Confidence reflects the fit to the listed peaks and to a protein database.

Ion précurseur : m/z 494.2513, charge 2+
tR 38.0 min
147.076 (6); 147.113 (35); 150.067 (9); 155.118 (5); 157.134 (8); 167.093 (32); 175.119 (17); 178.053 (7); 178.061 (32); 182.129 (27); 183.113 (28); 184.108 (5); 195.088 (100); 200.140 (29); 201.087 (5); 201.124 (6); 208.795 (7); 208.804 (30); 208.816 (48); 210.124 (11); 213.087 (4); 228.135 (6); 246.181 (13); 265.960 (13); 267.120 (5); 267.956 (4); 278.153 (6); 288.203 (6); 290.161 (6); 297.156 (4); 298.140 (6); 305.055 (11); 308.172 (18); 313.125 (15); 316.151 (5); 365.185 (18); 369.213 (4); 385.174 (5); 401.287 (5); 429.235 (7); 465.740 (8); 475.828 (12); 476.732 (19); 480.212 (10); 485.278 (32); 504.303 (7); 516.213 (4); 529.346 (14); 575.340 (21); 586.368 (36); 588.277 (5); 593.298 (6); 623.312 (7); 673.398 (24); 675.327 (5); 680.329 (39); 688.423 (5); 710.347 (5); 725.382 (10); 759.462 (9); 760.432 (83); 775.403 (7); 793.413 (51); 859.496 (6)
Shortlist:
  GHLSLDSMK | 99%
Modified residues: none
Elemental formula: C41H70N12O14S
Theoretical neutral mass: 986.4855 Da
Precursor mass error: +2.6 ppm
Cleavages seen: 8 of 8
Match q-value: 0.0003
Residues the ladder does not order: none
Peak identities:
147.076 (6) [?]; 147.113 (35) [y1]; 150.067 (9) [?]; 155.118 (5) [?]; 157.134 (8) [?]; 167.093 (32) [a2]; 175.119 (17) [?]; 178.053 (7) [?]; 178.061 (32) [?]; 182.129 (27) [?]; 183.113 (28) [?]; 184.108 (5) [?]; 195.088 (100) [b2]; 200.140 (29) [?]; 201.087 (5) [?]; 201.124 (6) [?]; 208.795 (7) [?]; 208.804 (30) [?]; 208.816 (48) [?]; 210.124 (11) [?]; 213.087 (4) [?]; 228.135 (6) [?]; 246.181 (13) [?]; 265.960 (13) [?]; 267.120 (5) [?]; 267.956 (4) [?]; 278.153 (6) [y2]; 288.203 (6) [?]; 290.161 (6) [b3-H2O]; 297.156 (4) [y5++]; 298.140 (6) [int SLD-H2O]; 305.055 (11) [?]; 308.172 (18) [b3]; 313.125 (15) [?]; 316.151 (5) [int SLD]; 365.185 (18) [y3]; 369.213 (4) [?]; 385.174 (5) [?]; 401.287 (5) [?]; 429.235 (7) [int LSLD]; 465.740 (8) [y8++]; 475.828 (12) [?]; 476.732 (19) [?]; 480.212 (10) [y4]; 485.278 (32) [?]; 504.303 (7) [?]; 516.213 (4) [?]; 529.346 (14) [?]; 575.340 (21) [?]; 586.368 (36) [?]; 588.277 (5) [?]; 593.298 (6) [y5]; 623.312 (7) [b6]; 673.398 (24) [?]; 675.327 (5) [?]; 680.329 (39) [y6]; 688.423 (5) [?]; 710.347 (5) [b7]; 725.382 (10) [?]; 759.462 (9) [?]; 760.432 (83) [?]; 775.403 (7) [y7-H2O]; 793.413 (51) [y7]; 859.496 (6) [?]

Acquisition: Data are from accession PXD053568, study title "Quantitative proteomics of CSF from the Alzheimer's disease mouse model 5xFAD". The sample analysed here came from Mus musculus. The study tests how amyloid pathology in the 5xFAD Alzheimer's disease mouse model changes the cerebrospinal fluid proteome, using an improved CSF collection method. CSF from 7-month-old 5xFAD mice and wild-type littermates (n = 5 each) was analysed by label-free LC-MS/MS with both data-dependent and data-independent acquisition. 5 µL CSF digested with LysC/trypsin in ammonium bicarbonate with deoxycholate, reduced and alkylated, STAGE-tip C18 desalting; EASY-nLC 1000, 120 min gradient, Q Exactive HF, DDA and DIA; label-free quantification. Sample details: material: cerebrospinal fluid. Protein digestion was performed with trypsin. Instrument: Q Exactive HF; fragmentation: HCD.